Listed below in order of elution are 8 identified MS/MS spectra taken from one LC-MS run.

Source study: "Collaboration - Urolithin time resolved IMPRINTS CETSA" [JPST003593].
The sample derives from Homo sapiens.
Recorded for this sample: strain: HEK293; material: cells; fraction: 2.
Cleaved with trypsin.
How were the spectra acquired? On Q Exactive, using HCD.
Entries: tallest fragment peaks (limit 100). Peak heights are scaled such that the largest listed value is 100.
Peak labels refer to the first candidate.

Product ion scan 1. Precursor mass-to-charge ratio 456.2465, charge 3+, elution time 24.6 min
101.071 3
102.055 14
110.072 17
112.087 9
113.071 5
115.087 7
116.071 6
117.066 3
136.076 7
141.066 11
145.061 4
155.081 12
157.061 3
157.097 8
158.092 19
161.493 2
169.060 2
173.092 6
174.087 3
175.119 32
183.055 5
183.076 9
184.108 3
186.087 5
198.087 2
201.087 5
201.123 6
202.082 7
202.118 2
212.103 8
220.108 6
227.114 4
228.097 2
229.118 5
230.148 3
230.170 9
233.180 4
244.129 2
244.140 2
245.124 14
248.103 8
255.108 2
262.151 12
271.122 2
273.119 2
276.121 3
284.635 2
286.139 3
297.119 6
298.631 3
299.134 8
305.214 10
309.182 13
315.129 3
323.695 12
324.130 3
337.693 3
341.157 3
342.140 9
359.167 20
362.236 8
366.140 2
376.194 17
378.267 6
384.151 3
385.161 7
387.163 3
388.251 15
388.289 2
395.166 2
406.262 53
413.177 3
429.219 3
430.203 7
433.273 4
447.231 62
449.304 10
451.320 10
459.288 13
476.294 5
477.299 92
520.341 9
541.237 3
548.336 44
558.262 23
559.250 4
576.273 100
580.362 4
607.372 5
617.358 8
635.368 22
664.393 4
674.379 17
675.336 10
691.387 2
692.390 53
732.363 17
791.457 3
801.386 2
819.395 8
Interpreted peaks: 102.055 is immonium E, 112.087 is immonium R-NH3, 117.066 is int(SG-CO), 145.061 is int(SG), 157.097 is int(GV), 158.092 is y1-NH3+, 173.092 is int(EA-CO), 174.087 is int(NS-CO), 175.119 is y1+, 183.076 is int(EA-H2O), 186.087 is int(AN), 201.087 is int(EA), 201.123 is int(VE-CO), 202.082 is int(NS), 229.118 is int(VE), 244.129 is int(SGV), 244.140 is y2-H2O+, 245.124 is y2-NH3+, 255.108 is int(ANS-H2O), 262.151 is y2+, 273.119 is int(ANS), 286.139 is int(GVE), 297.119 is int(EAN-H2O), 305.214 is intact tag, 315.129 is int(EAN), 359.167 is y3-NH3+, 376.194 is y3+, 378.267 is a1+, 406.262 is b1+, 429.219 is y4-H2O+, 430.203 is y4-NH3+, 447.231 is y4+, 449.304 is a2+, 459.288 is b2-H2O+, 477.299 is b2+, 520.341 is a3+, 548.336 is b3+, 558.262 is y5-H2O+, 559.250 is y5-NH3+, 576.273 is y5+, 607.372 is a4+, 617.358 is b4-H2O+, 635.368 is b4+, 664.393 is a5+, 674.379 is b5-H2O+, 675.336 is y6+, 692.390 is b5+, 732.363 is y7+, 791.457 is b6+, 801.386 is y8-H2O+, 819.395 is y8+
Proposed peptide: [TMTpro]-TAASGVEANSR [confident, 99%]
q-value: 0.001; Neutral mass: 1365.718 Da

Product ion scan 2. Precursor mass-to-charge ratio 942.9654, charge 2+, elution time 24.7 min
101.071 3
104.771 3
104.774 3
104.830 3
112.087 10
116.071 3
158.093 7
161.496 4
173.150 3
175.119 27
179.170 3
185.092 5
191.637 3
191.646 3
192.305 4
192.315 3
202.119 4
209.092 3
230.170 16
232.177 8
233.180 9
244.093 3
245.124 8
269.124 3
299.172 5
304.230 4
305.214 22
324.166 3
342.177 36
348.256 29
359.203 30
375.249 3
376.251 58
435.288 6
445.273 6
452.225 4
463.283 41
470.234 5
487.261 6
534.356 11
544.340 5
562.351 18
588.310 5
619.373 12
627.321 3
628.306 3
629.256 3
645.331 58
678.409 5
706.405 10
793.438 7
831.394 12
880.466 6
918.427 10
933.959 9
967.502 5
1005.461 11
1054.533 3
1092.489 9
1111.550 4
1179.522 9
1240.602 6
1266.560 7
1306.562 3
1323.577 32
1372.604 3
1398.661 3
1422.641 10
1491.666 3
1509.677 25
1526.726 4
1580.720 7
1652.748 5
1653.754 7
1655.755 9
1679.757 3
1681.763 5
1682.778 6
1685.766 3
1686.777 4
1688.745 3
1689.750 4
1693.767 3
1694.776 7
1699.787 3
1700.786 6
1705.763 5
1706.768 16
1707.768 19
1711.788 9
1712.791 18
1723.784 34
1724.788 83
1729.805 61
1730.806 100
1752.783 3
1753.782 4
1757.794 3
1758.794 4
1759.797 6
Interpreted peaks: 101.071 is immonium Q, 112.087 is immonium R-NH3, 158.093 is y1-NH3+, 175.119 is y1+, 185.092 is int(PS), 244.093 is int(GEG), 245.124 is y2-NH3+, 305.214 is intact tag, 342.177 is y3-NH3+, 348.256 is a1+, 359.203 is y3+, 376.251 is b1+, 435.288 is a2+, 445.273 is b2-H2O+, 463.283 is b2+, 470.234 is y4-NH3+, 487.261 is y4+, 534.356 is a3+, 544.340 is b3-H2O+, 562.351 is b3+, 588.310 is y5+, 619.373 is b4+, 627.321 is y6-H2O+, 628.306 is y6-NH3+, 645.331 is y6+, 678.409 is a5+, 706.405 is b5+, 793.438 is b6+, 831.394 is y8+, 880.466 is b7+, 918.427 is y9+, 933.959 is p-H2O++, 967.502 is b8+, 1005.461 is y10+, 1054.533 is b9+, 1092.489 is y11+, 1111.550 is b10+, 1179.522 is y12+, 1240.602 is b11+, 1266.560 is y13+, 1323.577 is y14+, 1398.661 is b13+, 1422.641 is y15+, 1491.666 is y16-H2O+, 1509.677 is y16+, 1526.726 is b14+, 1693.767 is b16-NH3+, 1694.776 is b16-NH3+ isotope
Proposed peptide: [TMTpro]-ASVGSSSSSGEGTQPSR [confident, 99%]
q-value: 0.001; Neutral mass: 1883.916 Da; Specificity: one end was not made by the enzyme

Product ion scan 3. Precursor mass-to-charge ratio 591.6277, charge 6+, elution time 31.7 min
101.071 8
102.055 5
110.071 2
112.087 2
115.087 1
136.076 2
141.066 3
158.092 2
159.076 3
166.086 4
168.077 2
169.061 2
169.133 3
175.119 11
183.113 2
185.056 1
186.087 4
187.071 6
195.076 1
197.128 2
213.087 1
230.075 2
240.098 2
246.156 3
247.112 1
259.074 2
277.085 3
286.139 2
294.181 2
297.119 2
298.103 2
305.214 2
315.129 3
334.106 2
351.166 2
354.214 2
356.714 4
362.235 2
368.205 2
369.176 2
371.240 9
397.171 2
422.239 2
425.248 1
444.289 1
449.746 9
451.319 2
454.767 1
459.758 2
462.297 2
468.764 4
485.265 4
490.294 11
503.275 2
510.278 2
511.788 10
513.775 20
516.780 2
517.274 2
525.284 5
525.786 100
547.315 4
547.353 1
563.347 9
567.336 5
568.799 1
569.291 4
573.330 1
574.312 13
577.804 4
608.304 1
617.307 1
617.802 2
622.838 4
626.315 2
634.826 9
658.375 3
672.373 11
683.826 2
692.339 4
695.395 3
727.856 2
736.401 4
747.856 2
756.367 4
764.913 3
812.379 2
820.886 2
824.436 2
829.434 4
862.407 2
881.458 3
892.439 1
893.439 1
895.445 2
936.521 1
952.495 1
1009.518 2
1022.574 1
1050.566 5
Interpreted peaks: 101.071 is immonium Q, 102.055 is immonium E, 112.087 is immonium R-NH3, 136.076 is immonium Y, 158.092 is y1-NH3+, 159.076 is int(GE-CO), 169.061 is int(GE-H2O), 169.133 is int(PV-CO), 175.119 is y1+, 186.087 is int(QG), 187.071 is int(GE), 197.128 is int(PV), 230.075 is int(DN), 247.112 is int(VM[Oxidation]), 259.074 is int(M[Oxidation]E-H2O), 277.085 is int(M[Oxidation]E), 286.139 is int(GEV), 294.181 is int(PPV), 297.119 is int(QGE-H2O), 305.214 is intact tag, 315.129 is int(QGE), 334.106 is int(M[Oxidation]EG), 354.214 is y3-NH3+, 356.714 is y6++, 371.240 is y3+, 422.239 is int(PPVQ), 425.248 is b4++, 449.746 is y8++, 459.758 is b5-H2O++, 468.764 is b5++, 485.265 is y9++, 513.775 is y10++, 516.780 is b6-H2O++, 517.274 is b6-NH3++, 525.786 is b6++, 567.336 is y5-NH3+, 568.799 is y11-H2O++, 569.291 is y11-NH3++, 574.312 is b7++, 577.804 is y11++, 608.304 is int(PPVQGE), 622.838 is b8++, 626.315 is y12-NH3++, 634.826 is y12++, 672.373 is b9++, 683.826 is y13-NH3++, 692.339 is y13++, 695.395 is y6-NH3+, 727.856 is y14++, 736.401 is b10++, 747.856 is y15-NH3++, 756.367 is y15++, 764.913 is b11++, 812.379 is y16-NH3++, 820.886 is y16++, 824.436 is y7-NH3+, 829.434 is b12++, 881.458 is y8-NH3+, 936.521 is b5+, 952.495 is b14++, 1009.518 is y10-NH3+, 1022.574 is a6+, 1050.566 is b6+
Proposed peptide: [TMTpro]-RPQYSNPPVQGEVM[Oxidation]EGADNQGAGEQGRPVR with an M+1 precursor [confident, 99%]
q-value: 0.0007; Neutral mass: 3543.723 Da (M+1 peak)

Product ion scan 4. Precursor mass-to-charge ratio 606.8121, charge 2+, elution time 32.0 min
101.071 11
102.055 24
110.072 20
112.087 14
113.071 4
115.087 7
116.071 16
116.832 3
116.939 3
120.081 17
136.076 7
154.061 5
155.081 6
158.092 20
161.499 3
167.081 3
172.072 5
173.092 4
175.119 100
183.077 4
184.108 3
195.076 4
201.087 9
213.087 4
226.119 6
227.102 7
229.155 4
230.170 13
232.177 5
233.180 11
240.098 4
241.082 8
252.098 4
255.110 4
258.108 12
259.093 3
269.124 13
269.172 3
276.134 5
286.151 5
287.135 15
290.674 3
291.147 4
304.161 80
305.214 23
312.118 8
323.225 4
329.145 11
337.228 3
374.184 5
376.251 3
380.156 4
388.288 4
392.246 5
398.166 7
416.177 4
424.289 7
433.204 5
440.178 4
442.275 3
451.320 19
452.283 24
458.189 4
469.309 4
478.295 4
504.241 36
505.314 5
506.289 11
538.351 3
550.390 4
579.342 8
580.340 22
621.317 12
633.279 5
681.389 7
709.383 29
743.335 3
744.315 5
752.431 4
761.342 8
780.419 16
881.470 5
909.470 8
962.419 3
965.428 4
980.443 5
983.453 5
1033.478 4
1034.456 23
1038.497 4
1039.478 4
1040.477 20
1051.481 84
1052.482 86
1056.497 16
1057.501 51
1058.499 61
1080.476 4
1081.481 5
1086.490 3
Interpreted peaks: 101.071 is immonium Q, 102.055 is immonium E, 112.087 is immonium R-NH3, 120.081 is immonium F, 158.092 is y1-NH3+, 175.119 is y1+, 286.151 is y2-H2O+, 287.135 is y2-NH3+, 304.161 is y2+, 305.214 is intact tag, 329.145 is int(QEA), 416.177 is y3-NH3+, 424.289 is a1+, 433.204 is y3+, 452.283 is b1+, 458.189 is int(QEAE), 504.241 is y4+, 580.340 is b2+, 633.279 is y5+, 681.389 is a3+, 709.383 is b3+, 743.335 is y6-H2O+, 744.315 is y6-NH3+, 752.431 is a4+, 761.342 is y6+, 780.419 is b4+, 881.470 is a5+, 909.470 is b5+, 1038.497 is b6+
Proposed peptide: [TMTpro]-FQEAEER [confident, 99%]
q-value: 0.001; Neutral mass: 1211.610 Da

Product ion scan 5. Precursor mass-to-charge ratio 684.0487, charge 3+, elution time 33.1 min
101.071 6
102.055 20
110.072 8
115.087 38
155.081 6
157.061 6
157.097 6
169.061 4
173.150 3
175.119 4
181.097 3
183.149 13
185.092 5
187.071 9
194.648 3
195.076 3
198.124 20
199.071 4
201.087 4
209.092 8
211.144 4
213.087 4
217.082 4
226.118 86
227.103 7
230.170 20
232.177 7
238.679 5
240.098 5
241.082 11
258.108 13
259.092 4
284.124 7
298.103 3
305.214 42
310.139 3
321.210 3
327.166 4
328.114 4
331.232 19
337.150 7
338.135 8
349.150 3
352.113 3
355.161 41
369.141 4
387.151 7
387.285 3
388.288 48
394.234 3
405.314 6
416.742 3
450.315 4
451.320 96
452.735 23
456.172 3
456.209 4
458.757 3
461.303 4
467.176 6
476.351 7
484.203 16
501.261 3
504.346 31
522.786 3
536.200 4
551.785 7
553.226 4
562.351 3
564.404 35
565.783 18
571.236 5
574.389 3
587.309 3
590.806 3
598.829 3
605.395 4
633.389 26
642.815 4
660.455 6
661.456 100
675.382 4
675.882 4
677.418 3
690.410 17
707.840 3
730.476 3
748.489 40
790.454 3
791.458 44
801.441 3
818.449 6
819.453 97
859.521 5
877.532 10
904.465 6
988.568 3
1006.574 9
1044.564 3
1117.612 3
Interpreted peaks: 101.071 is immonium Q, 102.055 is immonium E, 157.097 is int(SP-CO), 169.061 is int(EG-H2O), 183.149 is int(PL-CO), 185.092 is int(SP), 187.071 is int(EG), 198.124 is int(PQ-CO), 199.071 is int(ES-H2O), 201.087 is int(AE), 209.092 is int(EP-H2O), 211.144 is int(PL), 217.082 is int(ES), 226.118 is int(PQ), 227.103 is int(EP), 240.098 is int(QE-H2O), 241.082 is int(EE-H2O), 258.108 is int(QE), 259.092 is int(EE), 284.124 is int(GEP), 305.214 is intact tag, 331.232 is y3++, 337.150 is int(EPQ-H2O), 355.161 is int(EPQ), 369.141 is int(QEE-H2O), 387.151 is int(QEE), 405.314 is a1+, 451.320 is y1+, 458.757 is b6++, 476.351 is a2+, 484.203 is int(EPQE), 504.346 is b2+, 522.786 is b7++, 564.404 is y2+, 571.236 is int(PQEES), 587.309 is b8++, 605.395 is a3+, 633.389 is b3+, 661.456 is y3+, 690.410 is b4+, 730.476 is y4-H2O+, 748.489 is y4+, 791.458 is a5+, 801.441 is b5-H2O+, 819.453 is b5+, 859.521 is y5-H2O+, 877.532 is y5+, 988.568 is y6-H2O+, 1006.574 is y6+, 1044.564 is b7+, 1117.612 is y7-NH3+
Proposed peptide: K[TMTpro]AEGEPQEESPLK[TMTpro] [confident, 98%]
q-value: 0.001; Neutral mass: 2049.124 Da

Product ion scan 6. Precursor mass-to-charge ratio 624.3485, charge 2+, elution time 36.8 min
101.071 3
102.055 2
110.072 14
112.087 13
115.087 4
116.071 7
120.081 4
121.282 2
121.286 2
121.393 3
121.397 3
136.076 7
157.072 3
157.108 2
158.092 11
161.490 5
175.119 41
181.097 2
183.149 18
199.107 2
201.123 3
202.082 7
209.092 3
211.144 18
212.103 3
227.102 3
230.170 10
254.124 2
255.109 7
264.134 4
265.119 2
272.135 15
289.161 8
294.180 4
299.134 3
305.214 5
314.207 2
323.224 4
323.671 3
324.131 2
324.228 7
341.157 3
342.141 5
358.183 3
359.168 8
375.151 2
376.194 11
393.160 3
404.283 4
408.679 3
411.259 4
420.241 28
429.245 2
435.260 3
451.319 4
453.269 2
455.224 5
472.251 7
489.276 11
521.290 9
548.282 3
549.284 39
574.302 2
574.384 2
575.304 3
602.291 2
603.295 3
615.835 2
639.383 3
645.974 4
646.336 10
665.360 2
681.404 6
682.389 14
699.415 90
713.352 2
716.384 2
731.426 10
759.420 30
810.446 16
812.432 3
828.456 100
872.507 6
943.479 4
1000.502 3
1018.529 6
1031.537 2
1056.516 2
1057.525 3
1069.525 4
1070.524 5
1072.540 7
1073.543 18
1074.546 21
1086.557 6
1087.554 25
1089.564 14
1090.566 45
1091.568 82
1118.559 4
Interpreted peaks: 102.055 is immonium E, 112.087 is immonium R-NH3, 157.108 is y1-H2O+, 158.092 is y1-NH3+, 175.119 is y1+, 183.149 is int(PI-CO), 199.107 is int(EP-CO), 201.123 is int(LS), 202.082 is int(SN), 209.092 is int(EP-H2O), 211.144 is int(PI), 227.102 is int(EP), 272.135 is y2-NH3+, 289.161 is y2+, 305.214 is intact tag, 314.207 is int(ILS), 324.228 is int(PIL), 358.183 is y3-H2O+, 359.168 is y3-NH3+, 376.194 is y3+, 411.259 is int(PILS), 420.241 is b1+, 453.269 is int(EPIL), 472.251 is y4-NH3+, 489.276 is y4+, 521.290 is a2+, 549.284 is b2+, 615.835 is p-NH3++, 646.336 is b3+, 681.404 is y6-H2O+, 682.389 is y6-NH3+, 699.415 is y6+, 731.426 is a4+, 759.420 is b4+, 810.446 is y7-H2O+, 828.456 is y7+, 872.507 is b5+
Proposed peptide: [TMTpro]-DEPILSNR [confident, 99%]
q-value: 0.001; Neutral mass: 1246.682 Da; Specificity: one end was not made by the enzyme

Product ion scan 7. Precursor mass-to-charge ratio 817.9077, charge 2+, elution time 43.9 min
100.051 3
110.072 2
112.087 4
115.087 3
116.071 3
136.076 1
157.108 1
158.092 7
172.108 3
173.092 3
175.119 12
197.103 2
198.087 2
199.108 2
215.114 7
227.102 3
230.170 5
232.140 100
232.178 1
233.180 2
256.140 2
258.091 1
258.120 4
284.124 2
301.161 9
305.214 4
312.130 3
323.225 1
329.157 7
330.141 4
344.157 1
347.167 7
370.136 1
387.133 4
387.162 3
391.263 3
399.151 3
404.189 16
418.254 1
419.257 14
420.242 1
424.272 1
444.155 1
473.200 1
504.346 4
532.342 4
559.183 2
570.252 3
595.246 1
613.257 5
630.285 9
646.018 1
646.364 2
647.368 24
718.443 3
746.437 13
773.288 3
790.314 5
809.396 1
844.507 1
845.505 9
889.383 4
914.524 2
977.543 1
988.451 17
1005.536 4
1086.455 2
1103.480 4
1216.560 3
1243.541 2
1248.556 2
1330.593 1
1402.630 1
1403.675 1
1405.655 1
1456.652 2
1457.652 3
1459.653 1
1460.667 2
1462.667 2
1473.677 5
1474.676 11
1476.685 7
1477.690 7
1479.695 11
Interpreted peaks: 112.087 is immonium R-NH3, 157.108 is y1-H2O+, 158.092 is y1-NH3+, 175.119 is y1+, 199.108 is int(PE-CO), 215.114 is y2-NH3+, 227.102 is int(PE), 232.140 is y2+, 258.091 is int(C[Carbamidomethyl]P), 284.124 is int(PEG), 305.214 is intact tag, 329.157 is y3-H2O+, 330.141 is y3-NH3+, 347.167 is y3+, 387.133 is int(C[Carbamidomethyl]PE), 387.162 is y4-NH3+, 391.263 is a1+, 399.151 is int(PEGD), 404.189 is y4+, 419.257 is b1+, 444.155 is int(C[Carbamidomethyl]PEG), 504.346 is a2+, 532.342 is b2+, 613.257 is y6-NH3+, 630.285 is y6+, 647.368 is b3+, 718.443 is a4+, 746.437 is b4+, 773.288 is y7-NH3+, 790.314 is y7+, 809.396 is p-NH3++, 845.505 is b5+, 889.383 is y8+, 977.543 is a6+, 988.451 is y9+, 1005.536 is b6+, 1086.455 is y10-NH3+, 1103.480 is y10+, 1216.560 is y11+, 1403.675 is b10+
Proposed peptide: [TMTpro]-NIDVVC[Carbamidomethyl]PEGDGR [confident, 99%]
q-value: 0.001; Neutral mass: 1633.801 Da; Specificity: one end was not made by the enzyme

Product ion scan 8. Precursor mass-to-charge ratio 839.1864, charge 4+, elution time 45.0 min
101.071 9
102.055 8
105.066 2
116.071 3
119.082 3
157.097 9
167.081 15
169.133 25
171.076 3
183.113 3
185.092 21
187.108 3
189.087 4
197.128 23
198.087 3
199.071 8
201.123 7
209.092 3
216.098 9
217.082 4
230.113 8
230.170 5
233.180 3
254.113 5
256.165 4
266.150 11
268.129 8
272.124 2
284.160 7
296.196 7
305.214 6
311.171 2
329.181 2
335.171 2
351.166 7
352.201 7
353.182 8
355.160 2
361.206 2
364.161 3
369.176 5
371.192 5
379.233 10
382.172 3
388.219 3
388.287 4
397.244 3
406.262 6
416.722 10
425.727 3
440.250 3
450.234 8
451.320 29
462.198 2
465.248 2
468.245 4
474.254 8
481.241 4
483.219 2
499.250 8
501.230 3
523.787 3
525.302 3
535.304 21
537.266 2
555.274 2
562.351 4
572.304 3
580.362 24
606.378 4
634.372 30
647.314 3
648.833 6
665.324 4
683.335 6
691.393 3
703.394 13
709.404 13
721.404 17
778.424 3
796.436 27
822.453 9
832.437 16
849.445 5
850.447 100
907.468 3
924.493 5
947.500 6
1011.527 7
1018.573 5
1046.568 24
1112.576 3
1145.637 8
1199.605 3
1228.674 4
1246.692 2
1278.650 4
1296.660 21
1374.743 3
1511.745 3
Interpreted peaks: 101.071 is immonium Q, 102.055 is immonium E, 157.097 is int(PS-CO), 167.081 is int(PS-H2O), 169.133 is int(PV-CO), 171.076 is int(ST-H2O), 183.113 is int(VT-H2O), 185.092 is int(PS), 187.108 is int(VS), 189.087 is int(ST), 197.128 is int(PV), 198.087 is int(SQ-H2O), 199.071 is int(SE-H2O), 201.123 is int(VT), 216.098 is int(SQ), 217.082 is int(SE), 230.113 is int(TQ), 254.113 is int(SPS-H2O), 266.150 is int(PSV-H2O), 272.124 is int(SPS), 284.160 is int(PSV), 296.196 is int(PVV), 305.214 is intact tag, 311.171 is int(VTQ-H2O), 329.181 is int(VTQ), 369.176 is int(PSPS), 371.192 is int(SPSV), 397.244 is int(PVVT), 406.262 is b1+, 451.320 is y1+, 468.245 is int(PSPSV), 499.250 is int(PSVSQ), 501.230 is int(PSTSQ), 525.302 is int(PVVTQ), 535.304 is b2+, 555.274 is int(PSPSVS), 562.351 is y2-H2O+, 580.362 is y2+, 606.378 is a3+, 634.372 is b3+, 648.833 is y9++, 691.393 is y3-H2O+, 703.394 is b4-H2O+, 709.404 is y3+, 721.404 is b4+, 778.424 is y4-H2O+, 796.436 is y4+, 822.453 is a5+, 832.437 is b5-H2O+, 850.447 is b5+, 907.468 is y5-NH3+, 924.493 is y5+, 947.500 is b6+, 1011.527 is y6+, 1018.573 is a7+, 1046.568 is b7+, 1112.576 is y7+, 1145.637 is b8+, 1199.605 is y8+, 1228.674 is b9-H2O+, 1246.692 is b9+, 1278.650 is y9-H2O+, 1296.660 is y9+, 1374.743 is b10+, 1511.745 is y11+
Proposed peptide: [TMTpro]-TEVSEPVVTQPSPSVSQPSTSQSEEK[TMTpro] with an M+1 precursor [confident, 99%]
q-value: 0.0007; Neutral mass: 3352.716 Da (M+1 peak)